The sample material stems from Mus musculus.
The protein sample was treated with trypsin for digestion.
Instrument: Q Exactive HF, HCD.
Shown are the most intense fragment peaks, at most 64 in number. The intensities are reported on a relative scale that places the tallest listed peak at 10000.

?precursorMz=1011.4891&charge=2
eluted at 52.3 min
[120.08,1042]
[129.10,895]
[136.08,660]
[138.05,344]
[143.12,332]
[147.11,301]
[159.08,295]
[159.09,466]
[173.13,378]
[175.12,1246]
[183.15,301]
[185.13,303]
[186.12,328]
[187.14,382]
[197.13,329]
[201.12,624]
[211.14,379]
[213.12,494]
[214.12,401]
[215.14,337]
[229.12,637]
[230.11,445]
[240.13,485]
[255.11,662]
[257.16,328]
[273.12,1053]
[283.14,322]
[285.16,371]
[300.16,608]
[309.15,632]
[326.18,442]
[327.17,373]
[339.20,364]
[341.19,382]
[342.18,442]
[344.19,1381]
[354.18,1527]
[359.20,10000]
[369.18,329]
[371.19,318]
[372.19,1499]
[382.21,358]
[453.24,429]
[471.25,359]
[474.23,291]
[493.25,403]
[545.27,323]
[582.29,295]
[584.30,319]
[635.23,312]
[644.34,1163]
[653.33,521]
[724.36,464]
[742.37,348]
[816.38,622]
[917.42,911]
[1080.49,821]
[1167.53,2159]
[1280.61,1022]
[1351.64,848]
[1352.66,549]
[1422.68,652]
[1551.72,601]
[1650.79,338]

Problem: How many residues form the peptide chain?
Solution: 21 residues in total.

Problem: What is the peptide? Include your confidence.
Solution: SAGGVVEAAISYTGDVADPSR [confident, 99%]

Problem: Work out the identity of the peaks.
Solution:
136.08: immonium Y
159.08: b2
173.13: int(IS-CO)
175.12: y1
185.13: int(AI)
201.12: int(IS)
214.12: int(GGV)
229.12: int(VE)
255.11: b4-H2O
273.12: b4
285.16: int(AGGV)
300.16: int(VEA)
341.19: y3-H2O
342.18: y3-NH3
344.19: a5
354.18: b5-H2O
359.20: y3
371.19: int(VEAA)
372.19: b5
453.24: b6-H2O
471.25: b6
474.23: y4
545.27: y5
582.29: b7-H2O
644.34: y6
653.33: b8-H2O
724.36: b9-H2O
742.37: b9
816.38: y8
917.42: y9
1080.49: y10
1167.53: y11
1280.61: y12
1351.64: y13
1422.68: y14
1551.72: y15
1650.79: y16

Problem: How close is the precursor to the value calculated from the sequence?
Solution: The theoretical m/z is 1011.4924, which gives an error of -3.2 ppm.

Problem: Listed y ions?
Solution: y1, y3, y4, y5, y6, y8, y9, y10, y11, y12, y13, y14, y15 and y16.